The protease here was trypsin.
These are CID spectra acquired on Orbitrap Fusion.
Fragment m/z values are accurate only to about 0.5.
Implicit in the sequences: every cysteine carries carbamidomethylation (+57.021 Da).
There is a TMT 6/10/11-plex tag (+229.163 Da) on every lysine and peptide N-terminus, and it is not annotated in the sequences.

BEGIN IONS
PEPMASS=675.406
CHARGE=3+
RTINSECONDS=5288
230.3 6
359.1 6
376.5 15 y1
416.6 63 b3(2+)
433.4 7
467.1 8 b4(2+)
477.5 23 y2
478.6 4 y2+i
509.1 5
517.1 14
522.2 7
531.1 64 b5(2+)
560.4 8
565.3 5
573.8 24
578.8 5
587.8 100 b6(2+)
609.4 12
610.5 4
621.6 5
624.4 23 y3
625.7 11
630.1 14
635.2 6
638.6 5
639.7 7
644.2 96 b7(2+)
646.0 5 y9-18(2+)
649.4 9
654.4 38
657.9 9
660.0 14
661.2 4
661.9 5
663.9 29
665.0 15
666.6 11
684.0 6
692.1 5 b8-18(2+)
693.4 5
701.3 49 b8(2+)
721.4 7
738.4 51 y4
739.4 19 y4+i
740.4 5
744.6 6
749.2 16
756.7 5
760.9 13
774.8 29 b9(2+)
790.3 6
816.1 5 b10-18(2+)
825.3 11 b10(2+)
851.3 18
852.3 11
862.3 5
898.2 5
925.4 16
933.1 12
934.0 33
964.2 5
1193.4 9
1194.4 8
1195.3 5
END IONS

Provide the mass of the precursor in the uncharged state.
Subtract 1.00728 from the m/z and multiply the result by 3: 2023.196 Da.

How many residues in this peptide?
It has 11 residues.

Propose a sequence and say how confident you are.
KEDTQLINFTK (99%)

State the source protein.
Serpin I2 (SERPINI2, O75830), residues 195 to 205.

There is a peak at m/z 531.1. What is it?
m/z: 531.1 | Ion: b5(2+) | Description: the first 5 residues (KEDTQ), charge 2+

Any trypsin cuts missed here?
Cleavage was missed after K1, for a total of 1.

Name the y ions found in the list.
y1, y2, y3 and y4.